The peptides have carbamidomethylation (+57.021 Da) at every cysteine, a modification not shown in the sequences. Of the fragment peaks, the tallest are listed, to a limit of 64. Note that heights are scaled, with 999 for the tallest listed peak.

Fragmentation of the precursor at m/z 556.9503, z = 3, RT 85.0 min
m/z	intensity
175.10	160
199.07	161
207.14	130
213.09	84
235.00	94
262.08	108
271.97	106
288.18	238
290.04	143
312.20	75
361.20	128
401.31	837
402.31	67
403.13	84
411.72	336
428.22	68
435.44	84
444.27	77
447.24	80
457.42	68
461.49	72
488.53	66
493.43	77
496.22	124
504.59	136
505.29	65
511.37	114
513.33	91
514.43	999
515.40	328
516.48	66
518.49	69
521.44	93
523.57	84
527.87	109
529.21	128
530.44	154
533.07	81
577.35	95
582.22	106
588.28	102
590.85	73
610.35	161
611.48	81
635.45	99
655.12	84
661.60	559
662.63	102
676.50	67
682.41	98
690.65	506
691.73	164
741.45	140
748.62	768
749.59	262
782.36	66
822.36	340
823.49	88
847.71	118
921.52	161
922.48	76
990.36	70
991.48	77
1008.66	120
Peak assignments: 175.10 y1 +R, 288.18 y2 +L, 401.31 y3 +L, 514.43 y4 +L, 661.60 y5 +F, 748.62 y6 +S, 847.71 y7 +V, 590.85 y10++ +VPD[Cation:Na], 655.12 y11++ +Q, 690.65 y12++ +A, 290.04 b2 +CE, 361.20 b3 +A, 588.28 b5 +QV, 822.36 b7 +PD[Cation:Na], 411.72 b7++, 921.52 b8 +V, 461.49 b8++, 1008.66 b9 +S, 990.36 b9-H2O, 991.48 b9-NH3, 262.08 a2, 402.31 y3 iso1, 515.40 y4 iso1, 662.63 y5 iso1, 749.59 y6 iso1, 823.49 b7 iso1, 922.48 b8 iso1
Possible identities: {"CEAQVPDVSFLLLR plus a sodium ion in place of a proton (+21.982 Da), site not determined": 0.90}
Observed mass: 1667.829 Da

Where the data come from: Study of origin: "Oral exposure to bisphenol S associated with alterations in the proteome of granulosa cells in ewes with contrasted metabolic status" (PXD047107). This one is from Ovis aries. Sample details: strain: Ile-de-France; material: granulosa cells from preovulatory follicles; fraction: gel band 1. The enzyme used for digestion was trypsin. Instrument: LTQ Orbitrap Velos. Fragment masses are of low resolution, good to about 0.5 m/z.